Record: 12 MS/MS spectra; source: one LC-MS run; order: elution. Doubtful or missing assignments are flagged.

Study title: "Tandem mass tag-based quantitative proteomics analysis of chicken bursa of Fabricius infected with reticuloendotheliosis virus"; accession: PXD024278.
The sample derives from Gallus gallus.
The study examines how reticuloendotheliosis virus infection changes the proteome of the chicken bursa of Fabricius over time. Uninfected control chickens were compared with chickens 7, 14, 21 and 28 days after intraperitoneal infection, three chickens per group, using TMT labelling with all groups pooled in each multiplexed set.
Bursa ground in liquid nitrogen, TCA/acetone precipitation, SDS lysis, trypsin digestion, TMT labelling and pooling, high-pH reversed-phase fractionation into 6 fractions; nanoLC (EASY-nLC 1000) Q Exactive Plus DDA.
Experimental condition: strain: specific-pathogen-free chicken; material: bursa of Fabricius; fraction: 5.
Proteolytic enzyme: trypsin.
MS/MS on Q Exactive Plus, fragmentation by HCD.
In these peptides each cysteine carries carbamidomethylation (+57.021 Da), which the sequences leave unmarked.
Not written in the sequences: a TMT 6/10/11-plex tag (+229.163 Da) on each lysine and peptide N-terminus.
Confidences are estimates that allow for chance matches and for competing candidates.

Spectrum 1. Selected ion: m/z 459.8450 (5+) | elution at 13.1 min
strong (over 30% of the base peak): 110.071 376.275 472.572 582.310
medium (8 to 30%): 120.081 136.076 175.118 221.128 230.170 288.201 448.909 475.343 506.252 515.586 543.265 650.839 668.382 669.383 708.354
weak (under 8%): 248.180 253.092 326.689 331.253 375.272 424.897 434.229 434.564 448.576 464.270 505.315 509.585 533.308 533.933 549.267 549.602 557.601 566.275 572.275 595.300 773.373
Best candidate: HERPWLDHDETSSVK isolated at M+1
Conf.: very high
Share of listed intensity explained: 64%; Bond coverage: 8 of 14; Measured neutral mass: 2294.189 Da (M+1 peak); Residues the ladder does not order: H1-R3, P4-D7
Annotation: y1 at 376.275; b9(3+) at 472.572; b7(2+) at 582.310; imm(H) at 110.071; b10(3+) at 515.586; intact tag at 230.170; b9(2+) at 708.354; y2 at 475.343; b8(2+) at 650.839; b8(3+) 13C at 434.564; b11(3+) 13C at 549.602; int. DH at 253.092; b8(3+) at 434.229; b11(3+) at 549.267; b3(2+) at 326.689

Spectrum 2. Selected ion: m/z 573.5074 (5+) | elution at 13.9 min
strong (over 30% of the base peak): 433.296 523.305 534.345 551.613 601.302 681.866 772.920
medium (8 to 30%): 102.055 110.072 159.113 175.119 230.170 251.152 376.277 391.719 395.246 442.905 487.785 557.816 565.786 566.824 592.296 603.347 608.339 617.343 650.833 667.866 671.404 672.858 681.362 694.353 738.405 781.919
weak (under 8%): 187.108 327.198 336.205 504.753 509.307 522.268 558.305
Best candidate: SKDQGASTEISVASQDEHTGK isolated at M+1
Conf.: very high
Share of listed intensity explained: 84%; Bond coverage: 15 of 20; Measured neutral mass: 2862.501 Da (M+1 peak); Residues the ladder does not order: S1-D3, Q4-G5, Q15-E17
Annotation: b9(2+) at 681.866; y9(2+) at 601.302; b11-H2O(2+) at 772.920; b6(2+) at 523.305; y3 at 534.345; y2 at 433.296; b3(2+) at 395.246; b8-H2O(2+) at 608.339; b7(2+) at 566.824; b8(2+) at 617.343; b5(2+) at 487.785; y8(2+) at 565.786; y11(2+) at 694.353; b9-H2O(2+) at 672.858; imm(H) at 110.072; y4 at 671.404; int. SV-CO at 159.113; b7-H2O(2+) at 557.816; y10(2+) at 650.833; y9-H2O(2+) at 592.296; y1 at 376.277; b11(2+) at 781.919; imm(E) at 102.055; intact tag at 230.170; b10(2+) at 738.405; y5-H2O(2+) at 391.719; y7(2+) at 522.268; int. SV at 187.108; y4(2+) at 336.205; b7-NH3(2+) at 558.305; y4-H2O(2+) at 327.198

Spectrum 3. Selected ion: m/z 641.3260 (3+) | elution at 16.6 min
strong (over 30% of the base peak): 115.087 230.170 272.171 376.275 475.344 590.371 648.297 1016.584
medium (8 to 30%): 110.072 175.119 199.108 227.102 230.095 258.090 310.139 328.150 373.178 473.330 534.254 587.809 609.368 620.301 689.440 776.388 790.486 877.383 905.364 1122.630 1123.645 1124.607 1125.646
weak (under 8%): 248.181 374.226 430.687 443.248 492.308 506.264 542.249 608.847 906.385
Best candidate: GSCNPCPETVDVK isolated at M+1
Conf.: very high
Share of listed intensity explained: 63%; Bond coverage: 9 of 12; Measured neutral mass: 1920.956 Da (M+1 peak); Residues the ladder does not order: G1-S2, P5-C6, P7-E8
Annotation: b4 at 648.297; y1 at 376.275; intact tag at 230.170; y2 at 475.344; y3 at 590.371; y7 at 1016.584; int. PE at 227.102; b3 at 534.254; y5 at 790.486; int. PET-H2O at 310.139; y4 at 689.440; a4 at 620.301; int. PC-CO at 230.095; int. PE-CO at 199.108; int. PC at 258.090; int. PET at 328.150; a3 at 506.264; int. PETVD at 542.249; b2 at 374.226

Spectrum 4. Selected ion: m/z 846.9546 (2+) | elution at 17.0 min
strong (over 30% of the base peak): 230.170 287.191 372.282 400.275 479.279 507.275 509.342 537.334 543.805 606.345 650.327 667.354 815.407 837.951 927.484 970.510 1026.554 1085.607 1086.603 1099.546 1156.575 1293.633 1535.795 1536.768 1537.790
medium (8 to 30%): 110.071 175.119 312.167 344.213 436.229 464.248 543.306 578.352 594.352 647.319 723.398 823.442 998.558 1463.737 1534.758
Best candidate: GLHGEFGVP(ox)GPAGPR
Conf.: moderate
Measured neutral mass: 1691.895 Da
Annotation: y12 at 1156.575; intact tag at 230.170; b2 at 400.275; y7 at 667.354; b8 at 1026.554; a2 at 372.282; b3 at 537.334; b7 at 927.484; prec-H2O(2+) at 837.951; y13 at 1293.633; b1 at 287.191; y10 at 970.510; y7-NH3 at 650.327; a3 at 509.342; y11 at 1099.546; b5 at 723.398; y9 at 823.442; imm(H) at 110.071; a8 at 998.558; y1 at 175.119; y13(2+) at 647.319; b7(2+) at 464.248; y3-NH3 at 312.167; b4 at 594.352

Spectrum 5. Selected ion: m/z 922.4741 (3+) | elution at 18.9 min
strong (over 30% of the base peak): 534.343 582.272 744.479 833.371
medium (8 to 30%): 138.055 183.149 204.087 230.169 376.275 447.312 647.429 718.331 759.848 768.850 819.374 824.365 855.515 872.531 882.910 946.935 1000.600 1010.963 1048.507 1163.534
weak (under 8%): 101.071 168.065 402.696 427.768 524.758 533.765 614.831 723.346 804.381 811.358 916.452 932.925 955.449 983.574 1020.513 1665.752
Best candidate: RCEEMLN(deam)GSQTEVQQPLSAK isolated at M+1
Conf.: high
Share of listed intensity explained: 87%; Bond coverage: 13 of 19; Measured neutral mass: 2764.400 Da (M+1 peak); Residues the ladder does not order: R1-E4, M5-L6, G8-Q10
Annotation: y5 at 744.479; b7(2+) at 582.272; y3 at 534.343; b12(2+) at 833.371; b7 at 1163.534; b14(2+) at 946.935; y1 at 376.275; y2 at 447.312; b13(2+) at 882.910; y4 at 647.429; b15(2+) at 1010.963; y6-NH3 at 855.515; intact tag at 230.169; y7 at 1000.600; b6 at 1048.507; b10(2+) at 718.331; b11(2+) at 768.850; y6 at 872.531; b11-H2O(2+) at 759.848; b12-H2O(2+) at 824.365; y7-NH3 at 983.574; b6(2+) at 524.758; b4 at 804.381; y6-H2O(2+) at 427.768; imm(Q) at 101.071; b4(2+) at 402.696; a6 at 1020.513; prec-NH3(3+) at 916.452

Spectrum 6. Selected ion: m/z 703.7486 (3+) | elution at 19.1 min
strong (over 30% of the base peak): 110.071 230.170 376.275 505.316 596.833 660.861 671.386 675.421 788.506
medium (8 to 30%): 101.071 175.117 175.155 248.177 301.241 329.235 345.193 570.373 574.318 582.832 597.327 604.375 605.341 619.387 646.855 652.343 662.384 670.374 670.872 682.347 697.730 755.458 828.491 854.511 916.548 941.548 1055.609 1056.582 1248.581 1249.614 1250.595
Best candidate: VLQGQVSNHQIAVEK isolated at M+1
Conf.: very high
Share of listed intensity explained: 59%; Bond coverage: 11 of 14; Measured neutral mass: 2108.224 Da (M+1 peak); Residues the ladder does not order: L2-Q3, G4-Q5, V6-S7
Annotation: imm(H) at 110.071; intact tag at 230.170; y4 at 675.421; y5 at 788.506; b9(2+) at 596.833; y1 at 376.275; b10(2+) at 660.861; y2 at 505.316; b5 at 755.458; b8 at 1055.609; y3 at 604.375; b1 at 329.235; y6 at 916.548; b10-NH3(2+) at 652.343; b3 at 570.373; a1 at 301.241; imm(Q) at 101.071; prec-NH3(3+) at 697.730; b7 at 941.548

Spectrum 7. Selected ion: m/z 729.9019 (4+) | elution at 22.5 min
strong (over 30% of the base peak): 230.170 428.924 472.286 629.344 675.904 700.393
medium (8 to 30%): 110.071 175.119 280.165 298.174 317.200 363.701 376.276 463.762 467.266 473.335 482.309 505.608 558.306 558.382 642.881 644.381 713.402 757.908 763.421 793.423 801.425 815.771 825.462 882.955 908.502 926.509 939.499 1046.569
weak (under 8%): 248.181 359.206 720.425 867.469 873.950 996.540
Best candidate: SPGSAPVTLIYSN(deam)DKRPSDIPSR
Conf.: very high
Precursor mass error: +0.9 ppm; Share of listed intensity explained: 67%; Bond coverage: 14 of 22; Measured neutral mass: 2915.578 Da; Residues the ladder does not order: P2-S4, P6-V7, K15-D19, P21-S22
Annotation: b5 at 629.344; y9(3+) at 428.924; y4 at 472.286; intact tag at 230.170; y10(2+) at 700.393; y13(2+) at 882.955; y10(3+) at 467.266; y9(2+) at 642.881; y1 at 175.119; y14(2+) at 939.499; b1 at 317.200; int. PVT-H2O at 280.165; y16(2+) at 1046.569; int. PVT at 298.174; y11(3+) at 505.608; b8 at 926.509; b4 at 558.306; b8-H2O at 908.502; b7 at 825.462; b19(3+) at 815.771; y18(3+) at 763.421; y12(2+) at 801.425; y11(2+) at 757.908; y13-H2O(2+) at 873.950; y3 at 359.206; y22(3+) at 867.469

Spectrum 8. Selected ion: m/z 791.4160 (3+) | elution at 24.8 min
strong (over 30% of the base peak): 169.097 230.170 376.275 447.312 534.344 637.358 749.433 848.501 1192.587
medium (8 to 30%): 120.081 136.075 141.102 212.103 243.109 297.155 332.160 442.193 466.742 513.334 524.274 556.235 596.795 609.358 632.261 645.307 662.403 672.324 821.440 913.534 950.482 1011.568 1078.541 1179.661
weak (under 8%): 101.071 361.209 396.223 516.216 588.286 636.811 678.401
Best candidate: MYLPSEQNPAYVSQSAK isolated at M+1
Conf.: very high
Share of listed intensity explained: 83%; Bond coverage: 14 of 16; Measured neutral mass: 2371.226 Da (M+1 peak); Residues the ladder does not order: P4-S5, P9-A10
Annotation: b3 at 637.358; y5 at 749.433; y3 at 534.344; y1 at 376.275; b8 at 1192.587; y6 at 848.501; y2 at 447.312; intact tag at 230.170; int. PA at 169.097; b2 at 524.274; b6 at 950.482; int. PA-CO at 141.102; int. PAY at 332.160; b7 at 1078.541; imm(Y) at 136.075; y7 at 1011.568; y4 at 662.403; b5 at 821.440; int. PSEQN at 556.235; int. QN at 243.109; y9 at 1179.661; int. PSEQ at 442.193; a3 at 609.358; int. NP at 212.103; b1 at 361.209; imm(Q) at 101.071

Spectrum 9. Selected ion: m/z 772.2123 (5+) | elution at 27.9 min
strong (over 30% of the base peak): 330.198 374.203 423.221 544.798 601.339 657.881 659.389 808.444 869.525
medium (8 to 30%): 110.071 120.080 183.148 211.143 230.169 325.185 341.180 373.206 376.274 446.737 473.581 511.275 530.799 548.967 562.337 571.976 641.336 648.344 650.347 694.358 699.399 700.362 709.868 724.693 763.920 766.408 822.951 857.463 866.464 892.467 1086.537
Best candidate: RLETEASAGHHLISPNCSPPLDLNFPLPGEK isolated at M+2
Conf.: high
Share of listed intensity explained: 56%; Bond coverage: 10 of 30; Measured neutral mass: 3856.025 Da (M+2 peak); Residues the ladder does not order: R1-H10, P15-N16, C17-F25, P26-L27, G29-E30
Annotation: y4 at 659.389; y4(2+) at 330.198; int. PPLD at 423.221; y6 at 869.525; imm(H) at 110.071; imm(F) at 120.080; int. PL-CO at 183.148; b18-H2O(2+) at 1086.537; b12(2+) at 766.408; b11(2+) at 709.868; b14-H2O(2+) at 857.463; b13(2+) at 822.951; y3 at 562.337; b10(2+) at 641.336; int. PPLDLN at 650.347; int. PL at 211.143; y1 at 376.274; b11(3+) at 473.581; b16(3+) at 648.344; b14(2+) at 866.464; b12(3+) at 511.275; intact tag at 230.169; b13(3+) at 548.967; int. PLDLNF at 700.362

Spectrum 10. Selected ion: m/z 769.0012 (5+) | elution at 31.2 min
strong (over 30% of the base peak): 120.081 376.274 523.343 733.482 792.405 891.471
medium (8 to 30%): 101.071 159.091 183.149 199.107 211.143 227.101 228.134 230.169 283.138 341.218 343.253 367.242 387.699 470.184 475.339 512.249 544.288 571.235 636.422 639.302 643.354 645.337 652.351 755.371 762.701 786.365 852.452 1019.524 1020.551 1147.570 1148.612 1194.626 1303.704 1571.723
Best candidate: NAETFVQQM(ox)NYPANTQIQVLPEGGETPIFK isolated at M+2
Conf.: high
Share of listed intensity explained: 81%; Bond coverage: 12 of 29; Measured neutral mass: 3839.970 Da (M+2 peak); Residues the ladder does not order: N1-E3, M9-Y11, P12-L20, P21-T26
Annotation: y2 at 523.343; y4 at 733.482; b5 at 792.405; y1 at 376.274; b6 at 891.471; imm(F) at 120.081; int. LP-CO at 183.149; intact tag at 230.169; y4(2+) at 367.242; b7 at 1019.524; b4 at 645.337; y10(2+) at 652.351; int. PEGGET at 571.235; int. PE at 227.101; y3 at 636.422; int. PEGGE at 470.184; y10-H2O(2+) at 643.354; b11 at 1571.723; b8 at 1147.570; int. TP at 199.107; int. PAN at 283.138; int. LP at 211.143; imm(Q) at 101.071; b3 at 544.288; y10 at 1303.704; int. IQV at 341.218; int. VQ at 228.134

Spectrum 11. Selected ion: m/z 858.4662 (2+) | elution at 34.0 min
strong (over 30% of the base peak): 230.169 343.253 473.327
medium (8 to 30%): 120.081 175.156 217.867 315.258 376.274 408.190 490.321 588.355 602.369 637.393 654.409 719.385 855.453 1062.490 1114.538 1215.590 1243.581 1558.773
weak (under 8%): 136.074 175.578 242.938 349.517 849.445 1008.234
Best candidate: LFFW(diox)MQEPK
Conf.: high
Precursor mass error: +1.2 ppm; Share of listed intensity explained: 63%; Bond coverage: 7 of 8; Measured neutral mass: 1714.918 Da; Residues the ladder does not order: M5-Q6
Annotation: y2 at 473.327; intact tag at 230.169; b1 at 343.253; b2 at 490.321; b4 at 855.453; y1 at 376.274; a1 at 315.258; y3 at 602.369; b3 at 637.393; imm(F) at 120.081

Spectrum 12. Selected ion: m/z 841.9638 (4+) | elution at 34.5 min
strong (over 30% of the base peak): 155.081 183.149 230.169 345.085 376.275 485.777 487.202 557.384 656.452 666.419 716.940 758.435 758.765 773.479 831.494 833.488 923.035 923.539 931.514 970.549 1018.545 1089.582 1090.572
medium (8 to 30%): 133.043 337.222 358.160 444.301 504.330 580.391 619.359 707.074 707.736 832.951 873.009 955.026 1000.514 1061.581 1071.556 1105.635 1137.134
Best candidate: LTLVCDSAPGPITM(ox)DLTGDLEALKK isolated at M+3
Conf.: low
Other possibilities: LTLVCDSAP(ox)GPITMDLTGDLEALKK isolated at M+3, very low
Measured neutral mass: 3363.826 Da (M+3 peak)
Annotation, assuming the first: b4 at 656.452; y17(3+) 13C at 758.765; b8 at 1089.582; b3 at 557.384; y13-CH4SO(2+) 13C at 923.539; b7 at 1018.545; y9(2+) at 716.940; intact tag at 230.169; y17(3+) at 758.435; y8(2+) at 666.419; y1 at 376.275; b6 at 931.514; y13-CH4SO(2+) at 923.035; int. PG at 155.081; y10(2+) at 773.479; y13(2+) at 955.026; int. DLE at 358.160; b2 at 444.301; a8 at 1061.581; y6(2+) at 580.391; b8-H2O at 1071.556; y17(2+) at 1137.134; imm(C(cam)) at 133.043; b7-H2O at 1000.514; y15(3+) at 707.074